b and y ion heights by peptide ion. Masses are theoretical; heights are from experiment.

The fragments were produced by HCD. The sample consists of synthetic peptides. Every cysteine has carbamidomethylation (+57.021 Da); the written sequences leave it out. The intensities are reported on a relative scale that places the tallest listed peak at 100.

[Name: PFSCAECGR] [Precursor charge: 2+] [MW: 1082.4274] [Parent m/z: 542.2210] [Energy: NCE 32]
| mass/charge | Abund | label |
| :-: | :-: | :-: |
| 839.313 | 100 | y7 |
| 986.382 | 65 | y8 |
| 752.281 | 26 | y6 |
| 592.251 | 25 | y5 |
| 245.128 | 20 | b2 |
| 392.171 | 10 | y3 |
| 521.214 | 10 | y4 |
| 175.119 | 9 | y1 |
| 332.160 | 9 | b3 |
| 493.695 | 3 | y8^2 |

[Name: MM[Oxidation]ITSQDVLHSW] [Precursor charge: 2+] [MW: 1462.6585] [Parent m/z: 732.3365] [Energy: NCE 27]
| mass/charge | Abund | label |
| :-: | :-: | :-: |
| 279.083 | 100 | b2 |
| 1185.590 | 79 | y10 |
| 1072.506 | 78 | y9 |
| 971.458 | 46 | y8 |
| 392.167 | 30 | b3 |
| 429.188 | 27 | y3 |
| 756.367 | 15 | y6 |
| 493.215 | 13 | b4 |
| 542.272 | 13 | y4 |
| 884.426 | 11 | y7 |
| 292.129 | 9 | y2 |
| 641.341 | 8 | y5 |
| 666.816 | 7 | y11^2 |
| 205.097 | 6 | y1 |
| 630.292 | 6 | b11^2 |
| 586.776 | 4 | b10^2 |
| 593.299 | 4 | y10^2 |
| 1172.544 | 4 | b10 |
| 1332.625 | 4 | y11 |
| 580.247 | 3 | b5 |
| 708.305 | 3 | b6 |
| 823.332 | 3 | b7 |
| 536.757 | 2 | y9^2 |
| 922.401 | 2 | b8 |
| 1035.485 | 2 | b9 |
| 1259.576 | 2 | b11 |

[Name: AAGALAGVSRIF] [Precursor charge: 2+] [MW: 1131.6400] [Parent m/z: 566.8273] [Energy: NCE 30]
| mass/charge | Abund | label |
| :-: | :-: | :-: |
| 749.430 | 100 | y7 |
| 678.393 | 93 | y6 |
| 271.140 | 45 | b4 |
| 862.515 | 41 | y8 |
| 200.103 | 37 | b3 |
| 384.224 | 24 | b5 |
| 522.303 | 20 | y4 |
| 990.573 | 13 | y10 |
| 621.372 | 11 | y5 |
| 143.081 | 10 | b2 |
| 455.261 | 10 | b6 |
| 435.271 | 4 | y3 |
| 854.484 | 4 | b10 |
| 933.552 | 4 | y9 |
| 166.086 | 3 | y1 |
| 279.170 | 3 | y2 |
| 427.746 | 1 | b10^2 |
| 431.761 | 1 | y8^2 |
| 512.283 | 1 | b7 |
| 611.351 | 1 | b8 |

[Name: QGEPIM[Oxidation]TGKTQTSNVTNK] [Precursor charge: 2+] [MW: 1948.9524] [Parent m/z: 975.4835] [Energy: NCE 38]
| mass/charge | Abund | label |
| :-: | :-: | :-: |
| 362.203 | 100 | y3 |
| 261.156 | 75 | y2 |
| 315.130 | 67 | b3 |
| 1278.665 | 38 | y12 |
| 763.394 | 37 | y7 |
| 992.501 | 36 | y9 |
| 1177.617 | 34 | y11 |
| 662.347 | 33 | y6 |
| 186.087 | 32 | b2 |
| 818.422 | 30 | y15^2 |
| 147.113 | 28 | y1 |
| 575.315 | 22 | y5 |
| 461.272 | 12 | y4 |
| 1120.596 | 11 | y10 |
| 891.453 | 10 | y8 |
| 1425.700 | 8 | y13 |

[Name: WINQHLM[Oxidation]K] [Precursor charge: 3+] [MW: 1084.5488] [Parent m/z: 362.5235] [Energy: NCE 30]
| mass/charge | Abund | label |
| :-: | :-: | :-: |
| 294.148 | 100 | y2 |
| 544.291 | 90 | y4 |
| 393.700 | 84 | y6^2 |
| 407.232 | 83 | y3 |
| 147.113 | 82 | y1 |
| 786.393 | 76 | y6 |
| 450.242 | 43 | y7^2 |
| 672.350 | 26 | y5 |
| 272.649 | 20 | y4^2 |
| 414.214 | 16 | b3 |
| 300.171 | 8 | b2 |
| 336.679 | 8 | y5^2 |

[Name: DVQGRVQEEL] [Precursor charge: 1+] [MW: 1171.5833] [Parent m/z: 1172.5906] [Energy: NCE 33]
| mass/charge | Abund | label |
| :-: | :-: | :-: |
| 1057.564 | 100 | y9 |
| 556.284 | 29 | b5 |
| 912.453 | 27 | b8 |
| 1041.496 | 24 | b9 |
| 343.161 | 14 | b3 |
| 830.437 | 8 | y7 |
| 655.352 | 7 | b6 |
| 783.411 | 7 | b7 |
| 215.103 | 6 | b2 |
| 518.246 | 5 | y4 |
| 400.183 | 4 | b4 |
| 958.495 | 4 | y8 |
| 617.314 | 3 | y5 |
| 773.415 | 3 | y6 |
| 390.187 | 2 | y3 |

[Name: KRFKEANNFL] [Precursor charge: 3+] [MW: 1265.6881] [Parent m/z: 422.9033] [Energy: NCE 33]
| mass/charge | Abund | label |
| :-: | :-: | :-: |
| 494.770 | 100 | b8^2 |
| 132.102 | 58 | y1 |
| 437.748 | 27 | b7^2 |
| 380.727 | 12 | b6^2 |
| 568.304 | 10 | b9^2 |
| 279.170 | 9 | y2 |
| 432.272 | 9 | b3 |
| 689.409 | 9 | b5 |
| 760.446 | 9 | b6 |
| 560.367 | 8 | b4 |
| 874.489 | 8 | b7 |
| 285.203 | 6 | b2 |
| 345.208 | 4 | b5^2 |
| 988.532 | 3 | b8 |
| 280.687 | 1 | b4^2 |

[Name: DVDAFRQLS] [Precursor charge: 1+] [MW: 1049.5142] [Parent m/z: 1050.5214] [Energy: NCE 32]
| mass/charge | Abund | label |
| :-: | :-: | :-: |
| 721.399 | 100 | y6 |
| 935.495 | 43 | y8 |
| 704.336 | 28 | b6 |
| 330.130 | 23 | b3 |
| 401.167 | 21 | b4 |
| 945.479 | 15 | b8 |
| 836.426 | 11 | y7 |
| 832.395 | 9 | b7 |
| 215.103 | 8 | b2 |
| 503.294 | 8 | y4 |
| 548.235 | 6 | b5 |

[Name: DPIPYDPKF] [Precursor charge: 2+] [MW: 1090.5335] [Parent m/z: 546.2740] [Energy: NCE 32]
| mass/charge | Abund | label |
| :-: | :-: | :-: |
| 391.234 | 100 | y3 |
| 766.377 | 100 | y6 |
| 213.087 | 56 | b2 |
| 326.171 | 25 | b3 |
| 294.181 | 13 | y2 |
| 166.086 | 8 | y1 |
| 506.261 | 8 | y4 |
| 879.461 | 8 | y7 |
| 383.692 | 6 | y6^2 |
| 669.324 | 5 | y5 |
| 701.314 | 3 | b6 |
| 798.367 | 2 | b7 |
| 423.224 | 1 | b4 |